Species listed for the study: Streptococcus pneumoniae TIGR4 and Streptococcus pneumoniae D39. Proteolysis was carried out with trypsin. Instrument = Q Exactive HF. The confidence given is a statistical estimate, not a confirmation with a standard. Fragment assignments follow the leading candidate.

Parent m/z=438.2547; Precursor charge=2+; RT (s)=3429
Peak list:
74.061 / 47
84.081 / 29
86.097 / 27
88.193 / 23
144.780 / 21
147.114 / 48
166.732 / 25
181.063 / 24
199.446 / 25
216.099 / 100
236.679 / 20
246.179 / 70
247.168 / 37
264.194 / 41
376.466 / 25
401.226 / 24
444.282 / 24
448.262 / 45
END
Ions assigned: 74.061 a(1), 84.081 imm K-NH3, 86.097 imm L/I, 147.114 y(1), 216.099 b(2), 246.179 y(2), 448.262 y(4)
Rank 1: TNLVAMVK (near certain)
Mass error: +0.3 ppm; Matched intensity: 56%; Bonds covered: 4 of 7; Protein match: UPF0324 membrane protein SP_0034 (SP_0034, Q97TA9); Residues: 299-306; Organism: Streptococcus pneumoniae; Residues the ladder does not order: T1-N2, L3-V4, A5-M6